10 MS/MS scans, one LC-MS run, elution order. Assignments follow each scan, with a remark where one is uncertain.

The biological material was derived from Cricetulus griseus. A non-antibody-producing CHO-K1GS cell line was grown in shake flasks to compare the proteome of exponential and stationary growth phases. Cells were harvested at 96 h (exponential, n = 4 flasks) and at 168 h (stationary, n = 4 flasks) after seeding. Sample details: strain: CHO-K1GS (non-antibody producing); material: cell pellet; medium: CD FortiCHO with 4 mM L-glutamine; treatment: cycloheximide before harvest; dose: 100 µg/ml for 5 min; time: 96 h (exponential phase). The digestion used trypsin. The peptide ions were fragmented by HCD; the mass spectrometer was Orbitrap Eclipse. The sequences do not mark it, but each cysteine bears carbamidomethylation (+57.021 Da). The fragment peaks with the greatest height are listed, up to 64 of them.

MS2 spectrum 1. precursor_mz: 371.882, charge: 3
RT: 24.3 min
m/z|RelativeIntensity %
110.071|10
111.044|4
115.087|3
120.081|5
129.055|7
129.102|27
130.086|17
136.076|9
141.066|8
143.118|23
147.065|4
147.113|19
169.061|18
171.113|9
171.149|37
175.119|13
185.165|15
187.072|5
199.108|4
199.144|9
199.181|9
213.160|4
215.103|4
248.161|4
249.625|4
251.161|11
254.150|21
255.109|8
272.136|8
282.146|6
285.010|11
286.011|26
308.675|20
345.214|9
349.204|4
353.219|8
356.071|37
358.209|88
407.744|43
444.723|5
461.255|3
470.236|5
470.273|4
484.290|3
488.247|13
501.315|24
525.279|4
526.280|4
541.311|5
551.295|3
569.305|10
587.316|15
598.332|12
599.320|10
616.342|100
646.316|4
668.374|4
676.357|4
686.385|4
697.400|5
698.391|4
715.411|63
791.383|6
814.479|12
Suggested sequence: EGIVVDRPTK
Est. probability: 99%
Neutral mass: 1112.624 Da
Annotated peaks: 616.342 is y5 | 358.209 is y6(2+) | 715.411 is y6 | 407.744 is y7(2+) | 171.149 is int VV-CO | 129.102 is y1-H2O | 501.315 is y4 | 143.118 is int GI-CO | 308.675 is y5(2+) | 147.113 is y1 | 169.061 is b2-H2O | 130.086 is y1-NH3 | 185.165 is int IV-CO | 598.332 is y5-H2O | 814.479 is y7 | 251.161 is y4(2+) | 599.320 is y5-NH3 | 199.144 is int VV | 171.113 is int GI | 345.214 is y3 | 272.136 is int DR | 282.146 is b3-H2O | 697.400 is y6-H2O | 470.236 is int DRPT | 187.072 is b2 | 470.273 is int VVDR | 248.161 is y2 | 349.204 is y6-H2O(2+) | 215.103 is int VD | 213.160 is int IV | 698.391 is y6-NH3 | 199.108 is int PT | 484.290 is y4-NH3

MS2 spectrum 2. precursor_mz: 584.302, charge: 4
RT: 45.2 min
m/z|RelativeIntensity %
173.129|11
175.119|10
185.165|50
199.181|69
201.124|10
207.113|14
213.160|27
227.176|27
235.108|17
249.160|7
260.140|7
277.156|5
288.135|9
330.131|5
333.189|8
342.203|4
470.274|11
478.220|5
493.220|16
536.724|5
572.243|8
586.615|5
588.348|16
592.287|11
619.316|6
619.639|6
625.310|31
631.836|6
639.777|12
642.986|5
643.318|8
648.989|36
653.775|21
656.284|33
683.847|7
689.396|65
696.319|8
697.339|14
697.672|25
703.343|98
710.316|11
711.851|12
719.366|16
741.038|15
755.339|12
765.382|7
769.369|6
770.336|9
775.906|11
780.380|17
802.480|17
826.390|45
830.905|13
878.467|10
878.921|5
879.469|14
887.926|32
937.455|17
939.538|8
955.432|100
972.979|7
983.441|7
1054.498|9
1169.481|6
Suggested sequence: LLYAVNTHCHADHITGSGVLR
Est. probability: 99%
Neutral mass: 2333.179 Da
Annotated peaks: 703.343 is y19(3+) | 199.181 is a2 | 689.396 is y7 | 185.165 is int VL-CO | 648.989 is y18(3+) | 887.926 is y16(2+) | 625.310 is y17(3+) | 213.160 is int VL | 227.176 is b2 | 802.480 is y8 | 937.455 is y17(2+) | 780.380 is y14(2+) | 235.108 is int YA | 588.348 is y6 | 741.038 is y20(3+) | 207.113 is int YA-CO | 830.905 is y15(2+) | 711.851 is y13(2+) | 592.287 is y16(3+) | 470.274 is y9(2+) | 175.119 is y1 | 939.538 is y9 | 972.979 is y18(2+) | 249.160 is int LY-CO | 631.836 is y12(2+) | 277.156 is int LY | 878.921 is y16-H2O(2+)

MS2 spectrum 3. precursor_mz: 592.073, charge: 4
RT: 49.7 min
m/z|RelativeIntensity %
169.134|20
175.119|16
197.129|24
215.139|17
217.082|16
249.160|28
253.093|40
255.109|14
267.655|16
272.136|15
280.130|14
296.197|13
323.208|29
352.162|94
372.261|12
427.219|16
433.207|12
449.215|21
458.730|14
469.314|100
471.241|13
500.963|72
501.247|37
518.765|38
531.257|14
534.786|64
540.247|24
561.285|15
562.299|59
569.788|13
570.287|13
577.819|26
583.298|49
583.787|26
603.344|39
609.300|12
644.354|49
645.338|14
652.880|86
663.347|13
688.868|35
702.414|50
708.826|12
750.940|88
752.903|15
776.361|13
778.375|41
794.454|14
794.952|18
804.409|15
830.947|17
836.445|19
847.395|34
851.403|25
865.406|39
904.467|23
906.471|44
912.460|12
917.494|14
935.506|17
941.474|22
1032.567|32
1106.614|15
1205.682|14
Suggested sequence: DHVPITDSPVVVQQHMLPPKK
Est. probability: 99%
Neutral mass: 2364.263 Da
Annotated peaks: 469.314 is y4 | 352.162 is b3 | 750.940 is y13(2+) | 652.880 is y11(2+) | 500.963 is y13(3+) | 562.299 is b5 | 702.414 is y12(2+) | 778.375 is b7 | 253.093 is b2 | 603.344 is y10(2+) | 865.406 is b8 | 847.395 is b8-H2O | 323.208 is int PPK | 197.129 is int VP | 449.215 is b4 | 169.134 is int VP-CO | 794.952 is y14(2+) iso1 | 215.139 is int IT | 217.082 is int TD | 427.219 is int PITD | 1106.614 is y9 | 1205.682 is y10 | 794.454 is y14(2+) | 645.338 is b6-H2O | 296.197 is int PVV | 663.347 is b6 | 372.261 is y3 | 433.207 is b8(2+)

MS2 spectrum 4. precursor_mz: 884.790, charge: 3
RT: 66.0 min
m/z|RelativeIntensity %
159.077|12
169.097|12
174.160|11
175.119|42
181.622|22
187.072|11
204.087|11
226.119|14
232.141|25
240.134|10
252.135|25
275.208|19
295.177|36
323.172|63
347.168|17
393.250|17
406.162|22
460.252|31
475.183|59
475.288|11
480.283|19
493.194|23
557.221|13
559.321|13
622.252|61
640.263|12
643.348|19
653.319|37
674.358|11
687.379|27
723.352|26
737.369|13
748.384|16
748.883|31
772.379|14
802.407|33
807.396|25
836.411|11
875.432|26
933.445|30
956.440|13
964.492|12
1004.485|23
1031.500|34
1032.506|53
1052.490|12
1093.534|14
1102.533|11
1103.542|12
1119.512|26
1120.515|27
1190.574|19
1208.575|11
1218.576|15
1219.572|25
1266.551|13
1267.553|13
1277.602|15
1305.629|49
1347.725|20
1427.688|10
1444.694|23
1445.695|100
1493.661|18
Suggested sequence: DKEPVQVQGPGVLPGVDSESASSTIR
Est. probability: 60%
Neutral mass: 2651.348 Da
Annotated peaks: 1305.629 is y13 | 175.119 is y1 | 653.319 is y13(2+) | 1347.725 is b13 | 1190.574 is y12-H2O | 226.119 is b2-H2O | 1052.490 is y10 | 1208.575 is y12
Apparently also in the isolation window: DAEDAM[+15.9949]DAMDGAVLDGR [z=2] - 187.072 is b2 | 232.141 is y2 | 347.168 is y3 | 460.252 is y4 | 559.321 is y5 | 687.379 is y7 | 802.407 is y8 | 933.445 is y9 | 1004.485 is y10 | 1119.512 is y11 | 1266.551 is y12

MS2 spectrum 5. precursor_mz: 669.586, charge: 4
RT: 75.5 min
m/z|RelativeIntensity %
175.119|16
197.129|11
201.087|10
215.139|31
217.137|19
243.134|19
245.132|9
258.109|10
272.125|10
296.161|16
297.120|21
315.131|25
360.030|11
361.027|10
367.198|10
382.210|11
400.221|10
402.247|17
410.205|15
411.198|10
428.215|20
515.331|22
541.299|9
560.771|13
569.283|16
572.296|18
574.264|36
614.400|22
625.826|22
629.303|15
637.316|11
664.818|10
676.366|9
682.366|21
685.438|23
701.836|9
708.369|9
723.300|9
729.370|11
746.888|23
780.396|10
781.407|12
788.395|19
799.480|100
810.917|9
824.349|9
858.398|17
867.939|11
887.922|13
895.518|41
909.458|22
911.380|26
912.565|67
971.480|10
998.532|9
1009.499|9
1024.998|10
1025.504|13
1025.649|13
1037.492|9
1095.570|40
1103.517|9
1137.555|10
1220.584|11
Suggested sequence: EIAAELGEQNQELIQDAFGHHVAR
Est. probability: 90%
Neutral mass: 2674.315 Da
Annotated peaks: 215.139 is a2 | 746.888 is y13(2+) | 625.826 is y11(2+) | 682.366 is y12(2+) | 243.134 is b2 | 296.161 is b3-H2O | 569.283 is y10(2+) | 175.119 is y1 | 560.771 is y10-NH3(2+) | 1025.504 is y18(2+) iso1 | 867.939 is y15(2+) | 1137.555 is y10 | 367.198 is b4-H2O | 272.125 is int AAE | 1024.998 is y18(2+) | 1037.492 is b10-H2O | 1009.499 is y9 | 676.366 is y6 | 810.917 is y14(2+)
Apparently also in the isolation window: EANLLNAVIVQR [z=2] - 201.087 is b2 | 315.131 is b3 | 402.247 is y3 | 428.215 is b4 | 515.331 is y4 | 541.299 is b5 | 614.400 is y5 | 685.438 is y6 | 799.480 is y7 | 912.565 is y8 | 1025.649 is y9

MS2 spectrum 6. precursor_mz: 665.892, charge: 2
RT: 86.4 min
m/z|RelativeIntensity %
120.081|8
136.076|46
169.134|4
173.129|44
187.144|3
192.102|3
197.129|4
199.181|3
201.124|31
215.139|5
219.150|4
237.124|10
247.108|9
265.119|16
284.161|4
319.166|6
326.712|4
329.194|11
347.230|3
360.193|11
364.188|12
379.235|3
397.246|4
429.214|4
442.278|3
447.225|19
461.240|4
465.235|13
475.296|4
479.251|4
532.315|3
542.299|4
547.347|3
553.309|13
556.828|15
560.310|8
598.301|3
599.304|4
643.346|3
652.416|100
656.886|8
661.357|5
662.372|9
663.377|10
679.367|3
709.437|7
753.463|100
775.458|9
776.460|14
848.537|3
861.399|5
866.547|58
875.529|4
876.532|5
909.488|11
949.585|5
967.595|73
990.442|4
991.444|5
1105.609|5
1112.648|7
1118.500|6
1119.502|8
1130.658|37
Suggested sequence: SLYTLTPLLGPR
Est. probability: 99%
Neutral mass: 1329.769 Da
Annotated peaks: 753.463 is y7 | 652.416 is y6 | 967.595 is y9 | 866.547 is y8 | 136.076 is imm Y | 173.129 is a2 | 1130.658 is y10 | 201.124 is b2 | 447.225 is b4-H2O | 265.119 is int YT | 556.828 is y10-H2O(2+) | 465.235 is b4 | 364.188 is b3 | 329.194 is y3 | 237.124 is int YT-CO | 247.108 is int YT-H2O | 560.310 is b5-H2O | 656.886 is precursor-H2O(2+) | 1112.648 is y10-H2O | 949.585 is y9-H2O | 215.139 is int TL | 661.357 is b6-H2O | 326.712 is y6(2+) | 479.251 is int YTLT | 197.129 is int TL-H2O | 475.296 is y9-H2O(2+) | 442.278 is y4 | 848.537 is y8-H2O | 187.144 is int TL-CO | 679.367 is b6
Apparently also in the isolation window: FVDHVFDEQVIDSLTVK [z=3] - 347.230 is y3 | 547.347 is y5 | 598.301 is b5 | 662.372 is y6 | 775.458 is y7

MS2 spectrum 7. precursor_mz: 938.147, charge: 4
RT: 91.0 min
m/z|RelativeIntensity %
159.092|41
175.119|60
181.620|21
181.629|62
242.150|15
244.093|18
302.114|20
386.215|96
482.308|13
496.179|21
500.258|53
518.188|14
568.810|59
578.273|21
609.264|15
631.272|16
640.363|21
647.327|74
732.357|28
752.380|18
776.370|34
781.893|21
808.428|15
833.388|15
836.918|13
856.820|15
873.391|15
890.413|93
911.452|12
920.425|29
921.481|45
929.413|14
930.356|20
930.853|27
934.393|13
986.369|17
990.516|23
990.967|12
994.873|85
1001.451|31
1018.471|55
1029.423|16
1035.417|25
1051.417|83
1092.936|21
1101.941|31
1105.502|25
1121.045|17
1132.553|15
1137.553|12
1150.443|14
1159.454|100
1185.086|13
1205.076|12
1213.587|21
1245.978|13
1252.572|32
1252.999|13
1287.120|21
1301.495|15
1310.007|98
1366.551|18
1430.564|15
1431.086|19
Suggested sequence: DGEGHLDDDDDERENFEITDWDLQNEFNPNR
Est. probability: 99%
Neutral mass: 3748.559 Da
Annotated peaks: 1159.454 is b20(2+) | 1310.007 is b22(2+) | 386.215 is y3 | 890.413 is y7 | 994.873 is b17(2+) | 1051.417 is b18(2+) | 647.327 is y5 | 175.119 is y1 | 1018.471 is y8 | 500.258 is y4 | 159.092 is imm W | 776.370 is y6 | 1101.941 is b19(2+) | 1001.451 is y8-NH3 | 930.853 is b16(2+) iso1 | 496.179 is b5 | 1092.936 is b19-H2O(2+) | 302.114 is int DW | 930.356 is b16(2+) | 1366.551 is b23(2+) | 244.093 is int EN | 986.369 is b17-NH3(2+) | 1301.495 is b22-NH3(2+) | 609.264 is b6 | 242.150 is int LQ | 873.391 is y7-NH3 | 856.820 is b15(2+) | 1150.443 is b20-H2O(2+) | 518.188 is int TDWD

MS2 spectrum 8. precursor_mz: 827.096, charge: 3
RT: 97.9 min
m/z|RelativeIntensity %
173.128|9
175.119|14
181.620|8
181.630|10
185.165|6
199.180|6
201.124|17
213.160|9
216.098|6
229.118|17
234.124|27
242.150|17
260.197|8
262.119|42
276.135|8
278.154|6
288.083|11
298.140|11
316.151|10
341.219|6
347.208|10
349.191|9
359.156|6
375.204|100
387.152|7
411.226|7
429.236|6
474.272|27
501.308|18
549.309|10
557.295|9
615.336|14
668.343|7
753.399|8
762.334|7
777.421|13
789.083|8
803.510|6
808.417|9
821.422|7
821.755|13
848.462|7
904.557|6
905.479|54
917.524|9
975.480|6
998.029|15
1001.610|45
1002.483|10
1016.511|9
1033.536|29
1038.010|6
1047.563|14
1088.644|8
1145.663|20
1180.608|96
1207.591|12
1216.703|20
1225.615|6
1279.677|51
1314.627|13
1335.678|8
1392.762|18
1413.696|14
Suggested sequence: VESIQSFQNTEAGSPTVMLLSLK
Est. probability: 99%
Neutral mass: 2478.266 Da
Annotated peaks: 1001.610 is y9 | 1216.703 is y12 | 1145.663 is y11 | 501.308 is y9(2+) | 201.124 is a2 | 229.118 is b2 | 821.755 is precursor-NH3(3+) iso1 | 298.140 is b3-H2O | 316.151 is b3 | 557.295 is b5 | 1088.644 is y10 | 260.197 is y2 | 411.226 is b4-H2O | 821.422 is precursor-NH3(3+) | 429.236 is b4 | 904.557 is y8 | 216.098 is int AGS | 803.510 is y7 | 359.156 is int TEAG

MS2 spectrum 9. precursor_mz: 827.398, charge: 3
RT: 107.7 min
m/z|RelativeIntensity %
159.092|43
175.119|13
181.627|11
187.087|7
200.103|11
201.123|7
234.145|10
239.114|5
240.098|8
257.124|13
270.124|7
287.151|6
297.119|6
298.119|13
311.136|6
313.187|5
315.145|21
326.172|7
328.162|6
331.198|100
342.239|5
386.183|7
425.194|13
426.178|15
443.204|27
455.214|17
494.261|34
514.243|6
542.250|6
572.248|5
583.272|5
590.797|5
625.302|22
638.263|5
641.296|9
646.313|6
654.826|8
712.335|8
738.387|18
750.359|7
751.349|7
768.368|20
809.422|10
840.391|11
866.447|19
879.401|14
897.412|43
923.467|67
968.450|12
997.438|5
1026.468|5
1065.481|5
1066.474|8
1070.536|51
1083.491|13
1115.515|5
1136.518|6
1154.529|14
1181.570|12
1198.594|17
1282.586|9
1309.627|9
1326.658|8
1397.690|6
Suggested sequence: QWQPDIEWAQQFGGAIMYPSK
Est. probability: 99%
Neutral mass: 2479.172 Da
Annotated peaks: 331.198 is y3 | 923.467 is y9 | 1070.536 is y10 | 159.092 is imm W | 897.412 is b7 | 494.261 is y4 | 443.204 is b3 | 625.302 is y5 | 315.145 is b2 | 768.368 is b6 | 866.447 is y8 | 738.387 is y6 | 1198.594 is y11 | 455.214 is int PDIE | 426.178 is b3-NH3 | 879.401 is b7-H2O | 1154.529 is b9 | 1083.491 is b8 | 298.119 is b2-NH3 | 425.194 is b3-H2O | 257.124 is int QQ | 1181.570 is y11-NH3 | 200.103 is int AQ | 234.145 is y2 | 809.422 is y7 | 1282.586 is b10 | 641.296 is int PDIEW | 1309.627 is y12-NH3 | 1066.474 is b8-NH3 | 712.335 is int PDIEWA | 654.826 is y12-H2O(2+) | 1326.658 is y12 | 750.359 is b6-H2O | 751.349 is b6-NH3 | 326.172 is int PDI | 386.183 is int WAQ | 287.151 is a2 | 328.162 is int AQQ | 1136.518 is b9-H2O | 514.243 is int WAQQ | 1397.690 is y13 | 638.263 is b5-NH3 | 313.187 is y3-H2O | 1065.481 is b8-H2O | 590.797 is y11-H2O(2+)

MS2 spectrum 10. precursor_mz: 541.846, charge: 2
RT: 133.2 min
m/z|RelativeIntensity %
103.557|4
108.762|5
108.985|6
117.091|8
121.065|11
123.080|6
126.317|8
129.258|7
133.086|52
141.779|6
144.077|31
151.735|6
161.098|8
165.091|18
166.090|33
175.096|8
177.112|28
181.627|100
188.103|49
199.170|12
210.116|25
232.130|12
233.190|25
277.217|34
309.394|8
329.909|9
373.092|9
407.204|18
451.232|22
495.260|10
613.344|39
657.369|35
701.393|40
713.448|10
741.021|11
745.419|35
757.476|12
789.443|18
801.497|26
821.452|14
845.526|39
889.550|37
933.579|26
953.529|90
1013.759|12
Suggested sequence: EASVILPILK
Est. probability: 60%
Neutral mass: 1081.677 Da
Annotated peaks: 613.344 is b6